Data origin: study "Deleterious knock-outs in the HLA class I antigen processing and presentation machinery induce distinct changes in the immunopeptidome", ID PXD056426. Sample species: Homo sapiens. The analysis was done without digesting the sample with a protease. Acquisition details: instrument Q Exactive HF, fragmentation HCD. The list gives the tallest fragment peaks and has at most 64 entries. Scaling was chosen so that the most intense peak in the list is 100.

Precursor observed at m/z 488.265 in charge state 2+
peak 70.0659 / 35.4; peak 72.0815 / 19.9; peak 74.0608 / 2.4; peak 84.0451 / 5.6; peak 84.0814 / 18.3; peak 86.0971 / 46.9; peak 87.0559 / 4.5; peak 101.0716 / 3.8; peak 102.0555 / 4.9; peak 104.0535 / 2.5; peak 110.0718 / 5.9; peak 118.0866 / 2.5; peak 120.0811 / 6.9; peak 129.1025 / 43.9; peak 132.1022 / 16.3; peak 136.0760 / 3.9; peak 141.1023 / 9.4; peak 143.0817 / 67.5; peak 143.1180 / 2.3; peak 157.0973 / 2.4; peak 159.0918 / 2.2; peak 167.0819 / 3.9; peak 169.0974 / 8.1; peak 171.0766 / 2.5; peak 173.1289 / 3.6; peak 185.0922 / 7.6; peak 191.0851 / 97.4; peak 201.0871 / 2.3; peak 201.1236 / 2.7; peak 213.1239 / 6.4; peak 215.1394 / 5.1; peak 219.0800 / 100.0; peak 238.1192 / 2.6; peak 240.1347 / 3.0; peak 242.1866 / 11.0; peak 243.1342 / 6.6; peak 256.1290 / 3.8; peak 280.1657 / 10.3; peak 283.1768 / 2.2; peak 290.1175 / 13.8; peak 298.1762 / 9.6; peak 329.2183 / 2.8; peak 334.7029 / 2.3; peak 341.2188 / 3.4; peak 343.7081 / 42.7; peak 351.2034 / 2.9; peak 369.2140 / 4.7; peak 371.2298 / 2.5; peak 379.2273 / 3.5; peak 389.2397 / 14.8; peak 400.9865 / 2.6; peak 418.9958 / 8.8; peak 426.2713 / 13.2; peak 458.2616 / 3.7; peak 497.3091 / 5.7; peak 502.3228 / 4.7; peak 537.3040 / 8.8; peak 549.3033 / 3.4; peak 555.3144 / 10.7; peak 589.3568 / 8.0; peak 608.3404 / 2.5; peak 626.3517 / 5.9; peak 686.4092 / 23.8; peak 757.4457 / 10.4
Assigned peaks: 132.10 y1 +L, 389.24 y3 +KE, 502.32 y4 +L, 589.36 y5 +S, 686.41 y6 +P, 343.71 y6^2+, 757.45 y7 +A, 379.23 y7^2+, 219.08 b2 +SM, 290.12 b3 +A, 243.13 y2-H2O, 371.23 y3-H2O, 334.70 y6-H2O^2+, 191.09 a2, 141.10 internal AP-CO, 157.10 internal PS-CO, 167.08 internal PS-H2O, 169.10 internal AP, 173.13 internal SL-CO, 185.09 internal PS, 201.12 internal SL, 238.12 internal APS-H2O, 242.19 internal LK, 256.13 internal APS, 280.17 internal PSL-H2O, 298.18 internal PSL, 329.22 internal SLK, 369.21 internal APSL, 426.27 internal PSLK, 458.26 internal SLKE, 555.31 internal PSLKE, 70.07 imm P, 84.05 imm E-H2O, 84.08 imm K-NH3, 86.10 imm L/I, 102.06 imm E, 104.05 imm M
Sequence: SMAPSLKEL
Confidence: 99%
Other contenders: n/a
Mods: none
Elemental formula: C42H74N10O14S
Monoisotopic mass: 974.5107 Da
Matched intensity: 71%
Backbone bonds with an ion: 6 of 8
Source protein: Little elongation complex subunit 2 (ICE2, Q659A1)
Order not shown by the fragments: S1-M2, K7-E8